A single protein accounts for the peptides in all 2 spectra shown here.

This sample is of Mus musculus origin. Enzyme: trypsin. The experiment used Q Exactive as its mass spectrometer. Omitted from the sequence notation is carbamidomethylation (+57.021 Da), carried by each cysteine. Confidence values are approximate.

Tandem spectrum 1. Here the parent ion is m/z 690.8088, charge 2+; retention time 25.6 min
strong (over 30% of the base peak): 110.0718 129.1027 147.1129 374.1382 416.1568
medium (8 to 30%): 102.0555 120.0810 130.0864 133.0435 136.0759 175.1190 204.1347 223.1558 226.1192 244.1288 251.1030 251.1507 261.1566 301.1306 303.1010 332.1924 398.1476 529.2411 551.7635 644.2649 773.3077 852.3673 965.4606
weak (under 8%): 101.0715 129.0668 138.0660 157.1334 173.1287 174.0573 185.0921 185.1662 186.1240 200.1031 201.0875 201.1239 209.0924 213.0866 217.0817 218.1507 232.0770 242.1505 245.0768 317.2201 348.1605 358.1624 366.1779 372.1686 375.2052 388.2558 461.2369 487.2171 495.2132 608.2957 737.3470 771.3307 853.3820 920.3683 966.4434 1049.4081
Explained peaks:
m/z 147.1129: y(1) +K
m/z 261.1566: y(2) +N
m/z 332.1924: y(3) +A
m/z 461.2369: y(4) +E
m/z 608.2957: y(5) +F
m/z 737.3470: y(6) +E
m/z 852.3673: y(7) +D
m/z 965.4606: y(8) +L
m/z 551.7635: y(9)++ +H
m/z 416.1568: b(3) +DYH
m/z 529.2411: b(4) +L
m/z 644.2649: b(5) +D
m/z 773.3077: b(6) +E
m/z 920.3683: b(7) +F
m/z 1049.4081: b(8) +E
m/z 129.1027: y(1)-H2O
m/z 130.0864: y(1)-NH3
m/z 244.1288: y(2)-NH3
m/z 398.1476: b(3)-H2O
m/z 251.1030: a(2)
m/z 201.0875: internal EA
m/z 217.0817: internal DE-CO
m/z 223.1558: internal HL-CO
m/z 245.0768: internal DE
m/z 251.1507: internal HL
m/z 301.1306: internal YH
m/z 358.1624: internal LDE
m/z 366.1779: internal HLD
m/z 102.0555: imm. E
m/z 110.0718: imm. H
m/z 120.0810: imm. F
m/z 136.0759: imm. Y
Candidate sequences:
1. DYHLDEFEANK, 99%

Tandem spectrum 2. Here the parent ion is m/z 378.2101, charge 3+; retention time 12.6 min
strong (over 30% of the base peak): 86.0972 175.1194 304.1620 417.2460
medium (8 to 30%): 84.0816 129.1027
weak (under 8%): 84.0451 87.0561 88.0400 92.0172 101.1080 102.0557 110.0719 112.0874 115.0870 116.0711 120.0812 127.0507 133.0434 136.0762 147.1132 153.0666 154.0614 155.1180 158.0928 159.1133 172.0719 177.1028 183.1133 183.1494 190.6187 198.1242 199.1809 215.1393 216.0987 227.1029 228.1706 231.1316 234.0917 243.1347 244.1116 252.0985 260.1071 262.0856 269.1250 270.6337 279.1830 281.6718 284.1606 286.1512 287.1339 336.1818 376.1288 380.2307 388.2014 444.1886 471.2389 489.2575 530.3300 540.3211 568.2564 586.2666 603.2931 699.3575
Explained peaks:
m/z 175.1194: y(1) +R
m/z 304.1620: y(2) +E
m/z 417.2460: y(3) +I
m/z 530.3300: y(4) +I
m/z 228.1706: b(2) +KV
m/z 388.2014: b(3) +C
m/z 603.2931: b(5) +TN
m/z 158.0928: y(1)-NH3
m/z 286.1512: y(2)-H2O
m/z 287.1339: y(2)-NH3
m/z 471.2389: b(4)-H2O
m/z 586.2666: b(5)-NH3
m/z 101.1080: a(1)
m/z 215.1393: internal IE-CO
m/z 216.0987: internal TN
m/z 234.0917: internal CT-CO
m/z 243.1347: internal IE
m/z 260.1071: internal VC
m/z 262.0856: internal CT
m/z 376.1288: internal CTN
m/z 84.0451: imm. E-H2O
m/z 84.0816: imm. K-NH3
m/z 86.0972: imm. L/I
m/z 87.0561: imm. N
m/z 102.0557: imm. E
m/z 112.0874: imm. R-NH3
m/z 133.0434: imm. C(cam)
Candidate sequences:
1. KVCTNIIER, 99%

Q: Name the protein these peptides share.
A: Myoferlin (Myof, Q69ZN7).